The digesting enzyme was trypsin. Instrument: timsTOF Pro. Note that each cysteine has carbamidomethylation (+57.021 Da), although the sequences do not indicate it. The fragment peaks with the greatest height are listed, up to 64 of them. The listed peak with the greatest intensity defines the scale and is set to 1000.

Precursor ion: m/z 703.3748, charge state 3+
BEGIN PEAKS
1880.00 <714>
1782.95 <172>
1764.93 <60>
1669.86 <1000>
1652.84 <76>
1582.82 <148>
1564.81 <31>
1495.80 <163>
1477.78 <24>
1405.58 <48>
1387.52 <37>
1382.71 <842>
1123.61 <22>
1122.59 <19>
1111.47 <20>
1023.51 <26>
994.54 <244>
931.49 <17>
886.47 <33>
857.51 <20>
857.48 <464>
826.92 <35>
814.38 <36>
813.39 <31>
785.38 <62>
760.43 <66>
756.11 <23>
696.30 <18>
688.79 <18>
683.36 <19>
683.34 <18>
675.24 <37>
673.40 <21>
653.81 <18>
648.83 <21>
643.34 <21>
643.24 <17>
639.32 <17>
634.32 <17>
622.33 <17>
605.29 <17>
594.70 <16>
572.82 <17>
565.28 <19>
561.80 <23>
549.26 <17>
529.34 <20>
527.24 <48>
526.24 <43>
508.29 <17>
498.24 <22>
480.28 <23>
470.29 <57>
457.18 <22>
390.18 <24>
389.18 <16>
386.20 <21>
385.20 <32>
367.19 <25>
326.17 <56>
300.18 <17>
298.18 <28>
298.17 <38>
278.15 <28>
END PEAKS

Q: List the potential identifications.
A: EVPISSLPYQHPSGSIQIR (0.99)

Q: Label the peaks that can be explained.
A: y_15 1669.86; y_12 1382.71; y_17 1880.00; y_8 857.48; y_9 994.54; y_16 1782.95; y_13 1495.80; y_14 1582.82; y_15-17 1652.84; y_7 760.43; y_16-18 1764.93; b_3 326.17; internal PYQH 526.24; y_15-17^2 826.92; y_14-18 1564.81; a_3 298.18; y_13-18 1477.78; y_10^2 561.80; y_11^2 643.34; internal GSIQ 386.20; y_6 673.40; y_4 529.34; y_10 1122.59; y_11-18^2 634.32; y_17-18^2 931.49; y_5-17^2 300.18; internal PYQ 389.18

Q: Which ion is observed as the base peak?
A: Identity of m/z 1669.86: y_15 - the last 15 residues (SSLPYQHPSGSIQIR), charge 1+.

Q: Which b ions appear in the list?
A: b3.